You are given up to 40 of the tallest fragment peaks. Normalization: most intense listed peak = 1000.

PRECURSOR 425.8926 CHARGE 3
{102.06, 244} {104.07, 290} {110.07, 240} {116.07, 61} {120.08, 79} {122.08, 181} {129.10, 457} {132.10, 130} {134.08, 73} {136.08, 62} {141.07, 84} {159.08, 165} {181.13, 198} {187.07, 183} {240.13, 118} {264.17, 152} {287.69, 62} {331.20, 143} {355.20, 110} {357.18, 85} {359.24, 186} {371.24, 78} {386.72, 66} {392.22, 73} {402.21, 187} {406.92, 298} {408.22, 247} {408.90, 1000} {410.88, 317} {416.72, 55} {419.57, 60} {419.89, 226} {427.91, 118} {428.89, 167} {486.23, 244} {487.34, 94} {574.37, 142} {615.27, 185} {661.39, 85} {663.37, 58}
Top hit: REAEESSKIRA
Conf.: 0.99
Calculated mass: 1274.6579 Da | Share of listed intensity explained: 25% | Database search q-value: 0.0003 | Source protein: Signal recognition particle receptor subunit alpha (SRPRA, P08240) | Protein positions: 122-132 | Measured neutral mass: 1274.656 Da
Fragment annotation: 359.24 (y3 +IRA), 487.34 (y4 +K), 574.37 (y5 +S), 287.69 (y5^2+), 661.39 (y6 +S), 331.20 (y6^2+), 357.18 (b3 +REA), 486.23 (b4 +E), 615.27 (b5 +E), 386.72 (y7-18^2+), 419.89 (precursor-18^3+), 102.06 (imm(E))

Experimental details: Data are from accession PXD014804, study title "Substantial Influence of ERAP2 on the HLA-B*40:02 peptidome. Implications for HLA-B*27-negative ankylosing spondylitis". The biological material was derived from Homo sapiens. The sample: strain: HMy2.C1R transfected with HLA-B*40:02; material: B lymphoblastoid cells; extract: HLA class I-bound peptides (W6/32 immunoaffinity, acid elution). These are peptides measured without any protease digest. The peptide ions were fragmented by HCD; the mass spectrometer was Q Exactive.